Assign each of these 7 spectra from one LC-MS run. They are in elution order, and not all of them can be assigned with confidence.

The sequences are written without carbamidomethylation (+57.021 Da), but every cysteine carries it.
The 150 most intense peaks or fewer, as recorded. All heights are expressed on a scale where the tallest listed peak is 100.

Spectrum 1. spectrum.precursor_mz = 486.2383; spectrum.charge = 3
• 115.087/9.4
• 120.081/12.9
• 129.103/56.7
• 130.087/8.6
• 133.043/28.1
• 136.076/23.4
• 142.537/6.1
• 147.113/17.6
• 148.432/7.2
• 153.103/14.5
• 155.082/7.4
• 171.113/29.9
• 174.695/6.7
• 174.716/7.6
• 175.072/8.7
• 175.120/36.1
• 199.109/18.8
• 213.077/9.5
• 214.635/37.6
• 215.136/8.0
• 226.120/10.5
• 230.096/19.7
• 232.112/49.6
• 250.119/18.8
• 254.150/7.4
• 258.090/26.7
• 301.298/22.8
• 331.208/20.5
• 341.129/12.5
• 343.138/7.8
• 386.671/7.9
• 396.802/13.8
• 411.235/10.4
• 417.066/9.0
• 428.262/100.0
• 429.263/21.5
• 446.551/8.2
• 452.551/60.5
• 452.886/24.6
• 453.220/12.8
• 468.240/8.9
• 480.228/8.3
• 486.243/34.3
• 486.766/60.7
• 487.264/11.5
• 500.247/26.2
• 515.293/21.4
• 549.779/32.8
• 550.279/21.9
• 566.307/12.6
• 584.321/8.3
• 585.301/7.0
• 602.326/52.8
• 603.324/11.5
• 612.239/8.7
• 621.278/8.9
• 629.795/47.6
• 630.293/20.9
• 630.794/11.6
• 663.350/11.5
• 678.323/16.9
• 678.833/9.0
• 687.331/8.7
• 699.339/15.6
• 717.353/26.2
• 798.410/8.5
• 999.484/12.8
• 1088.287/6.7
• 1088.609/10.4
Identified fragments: y1 +R (175.120); y3 +GV (331.208); y4 +P (428.262); y4^2+ (214.635); y5 +S (515.293); y6 +S (602.326); y7 +D (717.353); y10 +GD[Dehydrated]K (999.484); y10^2+ (500.247); y11^2+ +V (549.779); y12^2+ +C (629.795); y13^2+ +P (678.323); y13^3+ (452.551); b2 +TP (199.109); b6 (612.239); y4-NH3 (411.235); y6-H2O (584.321); y6-NH3 (585.301); y7-H2O (699.339); y12-NH3^2+ (621.278); b3-H2O (341.129); a2 (171.113); parent-H2O^3+ (480.228); internal-PG (155.082); internal-SS (175.072); internal-D[Dehydrated]K (226.120); internal-PC-CO (230.096); internal-PGV (254.150); internal-PC (258.090); imm C(cam) (133.043); y4^2+ isotope (215.136); y4 isotope (429.263); y13^3+ isotope (452.886); y13^3+ 2nd isotope (453.220); y11^2+ isotope (550.279); y6 isotope (603.324); y12^2+ isotope (630.293); y12^2+ 2nd isotope (630.794)
Leading candidate: TPCVGD[Dehydrated]KDSSPGVR
How sure: 75%
Lower-ranked matches: TPCVGDKD[Dehydrated]SSPGVR (10%)

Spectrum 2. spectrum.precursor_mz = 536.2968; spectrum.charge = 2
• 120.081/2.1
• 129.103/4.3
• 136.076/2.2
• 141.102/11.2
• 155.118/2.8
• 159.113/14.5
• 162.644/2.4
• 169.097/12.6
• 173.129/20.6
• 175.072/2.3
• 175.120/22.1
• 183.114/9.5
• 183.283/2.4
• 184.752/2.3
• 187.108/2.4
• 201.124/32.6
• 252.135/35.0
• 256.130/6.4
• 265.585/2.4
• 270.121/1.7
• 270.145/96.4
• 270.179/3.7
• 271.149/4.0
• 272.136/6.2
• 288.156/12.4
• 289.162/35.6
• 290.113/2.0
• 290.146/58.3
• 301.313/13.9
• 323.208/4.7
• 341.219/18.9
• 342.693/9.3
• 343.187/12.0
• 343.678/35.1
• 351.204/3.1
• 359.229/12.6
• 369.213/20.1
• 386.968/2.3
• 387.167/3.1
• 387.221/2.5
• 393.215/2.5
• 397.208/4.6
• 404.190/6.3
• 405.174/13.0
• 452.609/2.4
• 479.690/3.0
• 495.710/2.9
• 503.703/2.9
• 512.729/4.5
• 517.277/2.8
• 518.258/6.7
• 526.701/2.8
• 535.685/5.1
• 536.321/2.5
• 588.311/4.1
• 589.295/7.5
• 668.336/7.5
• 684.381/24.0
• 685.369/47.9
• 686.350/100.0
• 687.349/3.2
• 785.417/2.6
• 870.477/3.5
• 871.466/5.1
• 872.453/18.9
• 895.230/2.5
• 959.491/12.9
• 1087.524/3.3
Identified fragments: y1 +R (175.120); y2 +N (289.162); y3 +N[Deamidated] (404.190); y4 +I (517.277); y5 +A (588.311); y6 +P (685.369); y6^2+ (343.187); y8 +SV (871.466); b2 +IS (201.124); b3 +S (288.156); b4 +V (387.221); y2-NH3 (272.136); y3-NH3 (387.167); y6-NH3 (668.336); b2-H2O (183.114); b3-H2O (270.145); b4-H2O (369.213); a2 (173.129); a4 (359.229); internal-PA-CO (141.102); internal-SV-CO (159.113); internal-PA (169.097); internal-SS (175.072); internal-SV (187.108); internal-PAIN[Deamidated] (397.208); b3-H2O isotope (271.149)
Leading candidate: ISSVPAIN[Deamidated]NR
How sure: 98%

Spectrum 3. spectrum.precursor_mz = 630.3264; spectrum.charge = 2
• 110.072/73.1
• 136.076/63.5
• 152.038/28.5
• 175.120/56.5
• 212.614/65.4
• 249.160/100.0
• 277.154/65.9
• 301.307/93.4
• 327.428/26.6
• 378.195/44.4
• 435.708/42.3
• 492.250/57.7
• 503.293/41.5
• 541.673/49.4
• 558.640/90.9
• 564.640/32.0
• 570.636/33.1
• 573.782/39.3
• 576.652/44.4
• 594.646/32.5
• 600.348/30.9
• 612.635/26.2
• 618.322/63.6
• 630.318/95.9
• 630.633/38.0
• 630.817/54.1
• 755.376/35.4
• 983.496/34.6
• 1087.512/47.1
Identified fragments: y1 +R (175.120); y4 +NLT (503.293); y5 +N[Deamidated] (618.322); y6 +H (755.376); y6^2+ (378.195); y7^2+ +D (435.708); y8 +L (983.496); y8^2+ (492.250); y9^2+ +Y (573.782); b2 +LY (277.154); a2 (249.160); imm H (110.072); imm Y (136.076)
Leading candidate: LYLDHN[Deamidated]NLTR
How sure: 95%

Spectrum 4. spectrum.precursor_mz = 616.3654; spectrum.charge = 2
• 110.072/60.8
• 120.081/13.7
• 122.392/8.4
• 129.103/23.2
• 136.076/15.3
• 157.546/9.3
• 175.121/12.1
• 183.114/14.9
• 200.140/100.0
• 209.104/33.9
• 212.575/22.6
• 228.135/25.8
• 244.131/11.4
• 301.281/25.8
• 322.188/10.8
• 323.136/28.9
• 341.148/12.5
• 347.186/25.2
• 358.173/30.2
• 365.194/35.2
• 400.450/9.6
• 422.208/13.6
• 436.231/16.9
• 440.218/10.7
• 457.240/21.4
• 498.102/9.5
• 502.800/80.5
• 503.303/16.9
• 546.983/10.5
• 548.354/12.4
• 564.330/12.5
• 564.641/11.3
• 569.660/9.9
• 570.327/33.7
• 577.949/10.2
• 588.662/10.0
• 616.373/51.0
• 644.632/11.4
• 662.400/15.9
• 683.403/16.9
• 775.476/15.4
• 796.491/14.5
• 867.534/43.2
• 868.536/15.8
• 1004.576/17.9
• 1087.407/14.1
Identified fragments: y2 +N[Ammonia-loss]K (244.131); y3 +N (358.173); y4 +V (457.240); y5 +L (570.327); y6 +I (683.403); y7 +L (796.491); y8 +A (867.534); y9 +H (1004.576); y9^2+ (502.800); b2 +NL (228.135); b3 +H (365.194); b4 +A (436.231); b6 +LI (662.400); b7 +L (775.476); y1-H2O (129.103); y3-NH3 (341.148); y4-NH3 (440.218); b3-H2O (347.186); a2 (200.140); internal-HA (209.104); internal-LHA (322.188); imm H (110.072); y9^2+ isotope (503.303); y8 isotope (868.536)
Leading candidate: NLHALILVNN[Ammonia-loss]K
How sure: 45%
Lower-ranked matches: NLHALILVN[Ammonia-loss]NK (25%)

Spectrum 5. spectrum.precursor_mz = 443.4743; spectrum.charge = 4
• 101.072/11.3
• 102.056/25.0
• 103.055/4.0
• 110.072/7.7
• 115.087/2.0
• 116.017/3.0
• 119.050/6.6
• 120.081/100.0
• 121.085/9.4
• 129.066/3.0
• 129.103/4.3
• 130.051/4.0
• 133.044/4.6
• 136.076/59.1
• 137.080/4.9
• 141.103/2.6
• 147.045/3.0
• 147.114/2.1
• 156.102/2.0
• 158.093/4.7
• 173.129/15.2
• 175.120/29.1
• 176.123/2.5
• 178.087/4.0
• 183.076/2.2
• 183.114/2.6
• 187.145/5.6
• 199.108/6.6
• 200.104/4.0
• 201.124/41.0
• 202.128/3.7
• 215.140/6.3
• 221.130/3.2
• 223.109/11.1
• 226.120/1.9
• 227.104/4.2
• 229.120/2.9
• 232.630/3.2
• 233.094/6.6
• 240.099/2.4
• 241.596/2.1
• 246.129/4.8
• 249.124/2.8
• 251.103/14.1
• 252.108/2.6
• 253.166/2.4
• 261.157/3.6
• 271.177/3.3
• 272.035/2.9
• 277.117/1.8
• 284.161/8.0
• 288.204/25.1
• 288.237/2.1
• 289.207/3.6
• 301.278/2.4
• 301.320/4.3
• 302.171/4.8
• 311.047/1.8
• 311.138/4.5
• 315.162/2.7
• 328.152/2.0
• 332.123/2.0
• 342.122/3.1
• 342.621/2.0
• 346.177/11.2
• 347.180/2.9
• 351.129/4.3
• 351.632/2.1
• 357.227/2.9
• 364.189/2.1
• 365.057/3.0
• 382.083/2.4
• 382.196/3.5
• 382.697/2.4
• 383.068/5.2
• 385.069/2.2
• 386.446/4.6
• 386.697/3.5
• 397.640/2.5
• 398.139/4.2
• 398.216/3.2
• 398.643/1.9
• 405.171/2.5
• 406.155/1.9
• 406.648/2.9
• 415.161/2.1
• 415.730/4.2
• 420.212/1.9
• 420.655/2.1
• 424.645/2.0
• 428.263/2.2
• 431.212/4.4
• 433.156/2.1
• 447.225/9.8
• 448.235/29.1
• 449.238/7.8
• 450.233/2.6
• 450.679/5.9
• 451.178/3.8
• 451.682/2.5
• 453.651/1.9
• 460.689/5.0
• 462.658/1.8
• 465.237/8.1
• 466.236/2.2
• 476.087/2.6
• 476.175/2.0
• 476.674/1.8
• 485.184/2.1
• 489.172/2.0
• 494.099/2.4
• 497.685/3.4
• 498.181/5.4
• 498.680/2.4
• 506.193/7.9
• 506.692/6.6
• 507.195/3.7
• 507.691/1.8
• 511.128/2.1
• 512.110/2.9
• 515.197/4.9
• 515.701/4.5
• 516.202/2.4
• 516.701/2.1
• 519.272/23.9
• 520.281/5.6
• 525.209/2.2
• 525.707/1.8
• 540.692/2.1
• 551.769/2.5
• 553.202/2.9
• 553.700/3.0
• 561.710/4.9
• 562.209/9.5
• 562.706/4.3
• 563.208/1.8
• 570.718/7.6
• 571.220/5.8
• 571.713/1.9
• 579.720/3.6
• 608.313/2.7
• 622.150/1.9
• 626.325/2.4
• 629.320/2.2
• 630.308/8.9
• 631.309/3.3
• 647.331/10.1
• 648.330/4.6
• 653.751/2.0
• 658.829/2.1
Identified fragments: y1 +K (147.114); y2 +N (261.157); y3 +H (398.216); y5 +LD (626.325); y6^2+ +H (382.196); y9^2+ +N[Ammonia-loss]EL (551.769); y10^2+ +L (608.313); y11^2+ +T (658.829); y13^4+ +PE (386.446); b2 +DL (229.120); y1-H2O (129.103); a2 (201.124); imm E (102.056); imm H (110.072); a2 isotope (202.128); y6^2+ isotope (382.697); y13^4+ isotope (386.697)
Leading candidate: DLPETLN[Ammonia-loss]ELHLDHNK
How sure: 35%

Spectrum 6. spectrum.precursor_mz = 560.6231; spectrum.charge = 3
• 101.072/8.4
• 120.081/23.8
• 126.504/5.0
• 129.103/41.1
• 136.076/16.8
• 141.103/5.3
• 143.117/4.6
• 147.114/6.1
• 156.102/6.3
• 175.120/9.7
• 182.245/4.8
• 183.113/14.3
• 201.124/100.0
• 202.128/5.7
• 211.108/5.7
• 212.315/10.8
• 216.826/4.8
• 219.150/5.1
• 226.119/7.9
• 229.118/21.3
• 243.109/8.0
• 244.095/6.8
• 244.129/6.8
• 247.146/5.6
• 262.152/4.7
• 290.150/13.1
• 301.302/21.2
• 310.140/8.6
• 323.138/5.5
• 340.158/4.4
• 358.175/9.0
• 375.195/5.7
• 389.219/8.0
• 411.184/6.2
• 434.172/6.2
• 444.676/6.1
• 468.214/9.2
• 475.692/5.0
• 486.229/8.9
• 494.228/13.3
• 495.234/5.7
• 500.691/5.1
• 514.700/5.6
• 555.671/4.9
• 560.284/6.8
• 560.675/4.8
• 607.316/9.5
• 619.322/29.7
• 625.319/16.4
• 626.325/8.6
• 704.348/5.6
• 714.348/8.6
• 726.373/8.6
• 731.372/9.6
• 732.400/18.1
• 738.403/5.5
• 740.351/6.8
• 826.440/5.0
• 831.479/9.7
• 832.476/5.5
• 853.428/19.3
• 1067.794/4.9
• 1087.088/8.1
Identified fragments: nothing assigned
Leading candidate: none found

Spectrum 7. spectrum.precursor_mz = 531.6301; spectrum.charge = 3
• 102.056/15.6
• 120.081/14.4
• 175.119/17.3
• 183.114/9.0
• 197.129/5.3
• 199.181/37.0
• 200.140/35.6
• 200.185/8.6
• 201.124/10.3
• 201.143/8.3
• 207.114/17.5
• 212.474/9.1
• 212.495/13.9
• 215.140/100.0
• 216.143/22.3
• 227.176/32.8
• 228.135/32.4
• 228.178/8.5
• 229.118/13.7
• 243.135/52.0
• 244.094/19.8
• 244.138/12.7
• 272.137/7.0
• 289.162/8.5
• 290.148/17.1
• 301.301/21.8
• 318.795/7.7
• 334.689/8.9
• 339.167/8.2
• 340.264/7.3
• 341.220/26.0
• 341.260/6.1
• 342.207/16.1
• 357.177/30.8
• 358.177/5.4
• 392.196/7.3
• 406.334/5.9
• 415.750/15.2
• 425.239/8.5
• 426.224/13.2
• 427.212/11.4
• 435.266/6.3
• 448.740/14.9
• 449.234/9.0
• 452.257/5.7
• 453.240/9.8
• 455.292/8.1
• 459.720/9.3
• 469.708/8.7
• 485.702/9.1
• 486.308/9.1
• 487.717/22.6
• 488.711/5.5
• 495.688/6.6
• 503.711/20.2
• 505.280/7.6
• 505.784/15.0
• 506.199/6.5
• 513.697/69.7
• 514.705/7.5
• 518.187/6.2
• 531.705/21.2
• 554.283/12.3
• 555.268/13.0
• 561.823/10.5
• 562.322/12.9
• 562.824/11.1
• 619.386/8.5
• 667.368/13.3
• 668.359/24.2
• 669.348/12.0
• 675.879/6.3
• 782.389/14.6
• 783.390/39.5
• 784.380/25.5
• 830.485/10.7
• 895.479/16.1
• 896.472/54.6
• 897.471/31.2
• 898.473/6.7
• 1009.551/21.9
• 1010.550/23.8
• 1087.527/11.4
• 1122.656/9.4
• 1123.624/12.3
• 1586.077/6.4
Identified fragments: y1 +R (175.119); y2 +N (289.162); y3 +H (426.224); y4 +Q[Deamidated] (555.268); y5 +L (668.359); y6 +D (783.390); y6^2+ (392.196); y7 +L (896.472); y7^2+ (448.740); y8 +L (1009.551); y8^2+ (505.280); y9 +L (1122.656); y9^2+ (561.823); y11^2+ +N[Deamidated]L (675.879); b2 +LE (243.135); y2-NH3 (272.137); y11-NH3^2+ (667.368); b4-H2O (453.240); a2 (215.140); internal-LLL (340.264); internal-N[Deamidated]LL (342.207); internal-N[Deamidated]LLL (455.292); imm E (102.056); a2 isotope (216.143); b2 isotope (244.138); y9^2+ isotope (562.322); y9^2+ 2nd isotope (562.824); y7 isotope (897.471); y7 2nd isotope (898.473); y8 isotope (1010.550)
Leading candidate: LEN[Deamidated]LLLLDLQ[Deamidated]HNR
How sure: 20%
Lower-ranked matches: LEN[Deamidated]LLLLDLQHN[Deamidated]R (15%)

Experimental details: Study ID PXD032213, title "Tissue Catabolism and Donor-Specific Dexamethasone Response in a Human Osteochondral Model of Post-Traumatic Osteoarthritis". Sample species: Homo sapiens. The digest was prepared with trypsin. The fragmentation method was HCD, and the measurements were made on Q Exactive HF-X.